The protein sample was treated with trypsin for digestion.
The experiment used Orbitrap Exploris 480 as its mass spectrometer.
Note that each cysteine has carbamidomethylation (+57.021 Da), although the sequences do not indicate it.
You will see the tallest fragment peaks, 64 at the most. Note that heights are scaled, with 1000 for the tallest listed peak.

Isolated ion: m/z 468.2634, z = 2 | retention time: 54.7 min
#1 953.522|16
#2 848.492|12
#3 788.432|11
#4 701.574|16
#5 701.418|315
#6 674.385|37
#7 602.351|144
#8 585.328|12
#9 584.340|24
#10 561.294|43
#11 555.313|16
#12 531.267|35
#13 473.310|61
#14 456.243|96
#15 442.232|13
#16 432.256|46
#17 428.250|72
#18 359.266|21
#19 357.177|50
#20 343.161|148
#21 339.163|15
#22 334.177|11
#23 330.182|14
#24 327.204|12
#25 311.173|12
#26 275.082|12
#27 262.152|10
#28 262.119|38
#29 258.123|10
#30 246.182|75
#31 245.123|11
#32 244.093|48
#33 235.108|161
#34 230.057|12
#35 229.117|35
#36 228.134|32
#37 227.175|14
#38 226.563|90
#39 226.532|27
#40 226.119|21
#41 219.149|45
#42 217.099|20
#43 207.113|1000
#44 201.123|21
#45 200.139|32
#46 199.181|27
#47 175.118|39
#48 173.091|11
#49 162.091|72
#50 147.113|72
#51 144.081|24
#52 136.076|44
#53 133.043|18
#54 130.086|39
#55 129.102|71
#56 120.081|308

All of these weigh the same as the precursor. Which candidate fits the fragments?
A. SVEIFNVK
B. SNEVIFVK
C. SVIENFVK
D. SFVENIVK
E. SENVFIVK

(D)
Totals of matched b and y ions: 3 for A, 3 for B, 3 for C, 9 for D and 4 for E.

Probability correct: 0.99
Fragment assignments: immonium F = 120.08, y1-H2O = 129.10, y1-NH3 = 130.09, y1 = 147.11, NI-CO internal = 200.14, VE-CO internal = 201.12, a2 = 207.11, b2-H2O = 217.10, NI internal = 228.13, VE internal = 229.12, b2 = 235.11, EN internal = 244.09, y2 = 246.18, NIV internal = 327.20, b3 = 334.18, VEN internal = 343.16, ENI internal = 357.18, y3 = 359.27, VENI internal = 456.24, y4 = 473.31, y5-H2O = 584.34, y5-NH3 = 585.33, y5 = 602.35, y6 = 701.42, y7 = 848.49